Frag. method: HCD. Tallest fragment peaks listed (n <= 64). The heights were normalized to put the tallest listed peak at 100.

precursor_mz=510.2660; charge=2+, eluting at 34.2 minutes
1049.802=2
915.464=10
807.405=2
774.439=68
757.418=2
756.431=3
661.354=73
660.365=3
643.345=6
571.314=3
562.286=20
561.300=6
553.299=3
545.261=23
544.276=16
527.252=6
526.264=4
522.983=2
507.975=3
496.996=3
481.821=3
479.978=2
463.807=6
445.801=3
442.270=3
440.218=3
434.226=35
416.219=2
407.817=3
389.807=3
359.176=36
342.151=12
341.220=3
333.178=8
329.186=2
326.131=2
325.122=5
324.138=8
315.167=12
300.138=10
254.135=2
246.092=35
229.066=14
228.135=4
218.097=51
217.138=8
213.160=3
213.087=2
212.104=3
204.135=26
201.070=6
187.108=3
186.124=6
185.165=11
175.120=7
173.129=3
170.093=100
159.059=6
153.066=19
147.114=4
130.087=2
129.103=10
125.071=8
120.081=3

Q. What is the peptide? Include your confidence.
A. NMLVQTEGK (confidence 99%)

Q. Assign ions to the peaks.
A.
m/z 129.103: y1-H2O
m/z 130.087: y1-NH3
m/z 147.114: y1
m/z 185.165: LV-CO internal
m/z 186.124: y2-H2O
m/z 187.108: y2-NH3
m/z 204.135: y2
m/z 213.160: LV internal
m/z 218.097: a2
m/z 228.135: VQ internal
m/z 229.066: b2-NH3
m/z 246.092: b2
m/z 315.167: y3-H2O
m/z 329.186: VQT internal
m/z 333.178: y3
m/z 341.220: LVQ internal
m/z 342.151: b3-NH3
m/z 359.176: b3
m/z 416.219: y4-H2O
m/z 434.226: y4
m/z 442.270: LVQT internal
m/z 544.276: y5-H2O
m/z 545.261: y5-NH3
m/z 562.286: y5
m/z 643.345: y6-H2O
m/z 661.354: y6
m/z 756.431: y7-H2O
m/z 757.418: y7-NH3
m/z 774.439: y7

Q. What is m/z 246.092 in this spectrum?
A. The ion b2 gives the peak at m/z 246.092; it corresponds to the first 2 residues (NM), charge 1+.

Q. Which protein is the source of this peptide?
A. Probable bifunctional dTTP/UTP pyrophosphatase/methyltransferase protein (ASMTL, O95671), residues 575 to 583.

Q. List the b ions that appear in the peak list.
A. b2 and b3.